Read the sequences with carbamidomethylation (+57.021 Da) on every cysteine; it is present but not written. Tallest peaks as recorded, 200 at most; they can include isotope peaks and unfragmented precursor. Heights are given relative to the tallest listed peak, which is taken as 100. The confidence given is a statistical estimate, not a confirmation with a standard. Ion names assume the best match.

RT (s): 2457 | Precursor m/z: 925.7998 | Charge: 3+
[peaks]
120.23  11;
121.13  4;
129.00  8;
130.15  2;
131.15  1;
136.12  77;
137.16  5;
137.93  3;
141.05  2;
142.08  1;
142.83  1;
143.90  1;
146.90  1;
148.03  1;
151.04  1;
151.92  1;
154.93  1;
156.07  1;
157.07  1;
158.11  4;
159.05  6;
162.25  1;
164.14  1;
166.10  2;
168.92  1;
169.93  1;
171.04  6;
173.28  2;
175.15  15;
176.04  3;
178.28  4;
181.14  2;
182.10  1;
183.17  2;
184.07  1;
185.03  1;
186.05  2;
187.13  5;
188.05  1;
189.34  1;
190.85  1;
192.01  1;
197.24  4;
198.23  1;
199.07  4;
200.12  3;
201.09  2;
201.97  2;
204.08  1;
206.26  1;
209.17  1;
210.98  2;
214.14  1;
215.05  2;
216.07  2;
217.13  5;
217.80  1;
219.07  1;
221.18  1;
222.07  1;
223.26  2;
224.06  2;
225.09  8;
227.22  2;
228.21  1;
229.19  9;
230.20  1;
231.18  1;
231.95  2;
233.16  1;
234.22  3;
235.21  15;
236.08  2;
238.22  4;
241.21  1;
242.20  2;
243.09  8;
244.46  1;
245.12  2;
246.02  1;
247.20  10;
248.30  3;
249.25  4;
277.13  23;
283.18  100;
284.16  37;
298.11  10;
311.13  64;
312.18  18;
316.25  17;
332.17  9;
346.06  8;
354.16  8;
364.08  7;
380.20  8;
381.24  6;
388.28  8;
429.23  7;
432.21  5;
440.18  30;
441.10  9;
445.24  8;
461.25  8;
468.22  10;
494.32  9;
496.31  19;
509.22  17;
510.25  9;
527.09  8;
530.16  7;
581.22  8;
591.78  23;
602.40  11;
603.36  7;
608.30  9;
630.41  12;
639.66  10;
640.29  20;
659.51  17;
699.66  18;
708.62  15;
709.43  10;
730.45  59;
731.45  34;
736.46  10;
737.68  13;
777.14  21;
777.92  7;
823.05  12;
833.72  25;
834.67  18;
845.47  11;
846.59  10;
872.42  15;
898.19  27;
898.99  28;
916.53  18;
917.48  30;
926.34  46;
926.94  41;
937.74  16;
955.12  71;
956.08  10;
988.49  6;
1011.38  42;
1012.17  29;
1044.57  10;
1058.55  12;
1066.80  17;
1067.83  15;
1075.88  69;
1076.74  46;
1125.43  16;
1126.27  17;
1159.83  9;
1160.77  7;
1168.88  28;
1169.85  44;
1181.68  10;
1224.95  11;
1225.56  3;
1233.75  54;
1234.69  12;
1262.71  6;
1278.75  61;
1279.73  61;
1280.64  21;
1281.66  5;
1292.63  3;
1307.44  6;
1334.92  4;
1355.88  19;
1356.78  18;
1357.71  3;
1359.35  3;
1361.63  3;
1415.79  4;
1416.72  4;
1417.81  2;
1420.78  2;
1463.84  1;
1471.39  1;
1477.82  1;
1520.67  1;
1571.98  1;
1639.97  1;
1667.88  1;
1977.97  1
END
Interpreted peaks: imm. F (120.23) | imm. Y (136.12) | y(1)-NH3 (158.11) | y(1) (175.15) | y(2)-NH3 (229.19) | y(5)²⁺ (238.22) | a(2) (283.18) | b(2) (311.13) | b(3) (440.18) | b(3) 13C (441.10) | b(4)-H2O (509.22) | b(4) (527.09) | y(12)²⁺ (591.78) | b(5)-H2O (608.30) | y(13)²⁺ (640.29) | y(7) (659.51) | y(14)²⁺ (708.62) | y(8) (730.45) | y(8) 13C (731.45) | y(15)²⁺ (777.14) | y(16)²⁺ (833.72) | y(9) (845.47) | y(17)²⁺ (898.19) | y(10) (916.53) | y(19)²⁺ (1011.38) | y(11) (1044.57) | y(20)-H2O²⁺ (1066.80) | y(20)²⁺ (1075.88) | y(21)²⁺ (1125.43) | y(22)-H2O²⁺ (1159.83) | y(22)²⁺ (1168.88) | y(12) (1181.68) | y(13) (1278.75) | y(13) 13C (1279.73) | y(14) (1415.79)
Best hit: YFESVEIIELHHPHKADAPSGTAAR
ID confidence: secure, 99%
Modifications: none
Elemental formula: C124H187N35O38
Mass error: -0.0 ppm
Cleavages seen: 18 of 24
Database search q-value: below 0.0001
Source protein: 4-hydroxy-tetrahydrodipicolinate reductase (dapB, A0QVR3)
Species: Mycolicibacterium smegmatis
Precursor neutral mass: 2774.378 Da
Order not fixed by the main ion series: Y1-F2, P19-S20, G21-A24

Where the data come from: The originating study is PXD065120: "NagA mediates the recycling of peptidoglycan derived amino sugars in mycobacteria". The analysed material came from Mycolicibacterium smegmatis. The sample: material: whole cells; medium: Middlebrook 7H9; time: mid-exponential phase (OD600 0.8); genotype: wild type. Digestion was done with trypsin. The experiment used Orbitrap Fusion as its mass spectrometer. MS2 resolution: low (0.5 m/z tolerance).